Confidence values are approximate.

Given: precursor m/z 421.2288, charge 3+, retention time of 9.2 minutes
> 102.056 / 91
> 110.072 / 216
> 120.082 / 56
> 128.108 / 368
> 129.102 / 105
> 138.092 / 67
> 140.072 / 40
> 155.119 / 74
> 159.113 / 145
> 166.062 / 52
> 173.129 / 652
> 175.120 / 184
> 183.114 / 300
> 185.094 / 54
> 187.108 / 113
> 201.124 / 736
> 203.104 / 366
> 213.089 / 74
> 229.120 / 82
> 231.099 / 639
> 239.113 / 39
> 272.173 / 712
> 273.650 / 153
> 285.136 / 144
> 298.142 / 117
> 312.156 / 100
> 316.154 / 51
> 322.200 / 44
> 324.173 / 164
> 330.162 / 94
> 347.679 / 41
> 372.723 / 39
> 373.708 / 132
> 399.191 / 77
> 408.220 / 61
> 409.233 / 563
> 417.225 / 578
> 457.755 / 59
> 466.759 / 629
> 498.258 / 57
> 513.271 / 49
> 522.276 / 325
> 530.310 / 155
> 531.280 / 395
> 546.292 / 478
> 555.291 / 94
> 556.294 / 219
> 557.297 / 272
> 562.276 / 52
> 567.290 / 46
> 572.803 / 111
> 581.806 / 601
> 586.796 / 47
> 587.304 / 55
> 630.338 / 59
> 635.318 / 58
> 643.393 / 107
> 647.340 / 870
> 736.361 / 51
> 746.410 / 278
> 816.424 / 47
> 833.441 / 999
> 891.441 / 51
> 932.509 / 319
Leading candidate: VTEVSVTHHPR - very high
Chemical formula: C54H88N18O17; Error: +5.6 ppm; Backbone bonds with an ion: 10 of 10; Protein match: Glycosyltransferase (C3Y92_01735, A0A4P6HXP2); Observed mass: 1260.665 Da; Order not fixed by the main ion series: none
Peak annotations: 102.056 is imm E | 110.072 is imm H | 159.113 is internal-VS-28 | 173.129 is a2 | 175.120 is y1 | 183.114 is b2-18 | 187.108 is internal-VS | 201.124 is b2 | 203.104 is internal-TE-28 | 213.089 is internal-TE-18 | 229.120 is internal-EV | 231.099 is internal-TE | 239.113 is internal-TH | 272.173 is y2 | 273.650 is y4^2 | 298.142 is internal-EVS-18 | 312.156 is b3-18 | 316.154 is internal-EVS | 324.173 is y5^2 | 373.708 is y6^2 | 408.220 is y7-18^2 | 409.233 is y3 | 417.225 is y7^2 | 457.755 is y8-18^2 | 466.759 is y8^2 | 498.258 is b5-18 | 522.276 is y9-18^2 | 531.280 is y9^2 | 546.292 is y4 | 572.803 is y10-18^2 | 581.806 is y10^2 | 647.340 is y5 | 746.410 is y6 | 833.441 is y7 | 932.509 is y8

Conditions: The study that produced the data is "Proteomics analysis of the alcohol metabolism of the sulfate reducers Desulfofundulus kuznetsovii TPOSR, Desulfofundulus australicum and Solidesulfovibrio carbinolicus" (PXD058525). Sample details: material: cells; genotype: wild type; treatment: electron donor: methanol; dose: 20 mM; medium: sulfate basal medium with cobalt and vitamin B12; time: mid-exponential phase. Protein digestion was performed with trypsin. Instrument = Orbitrap Exploris 480; fragmentation = HCD.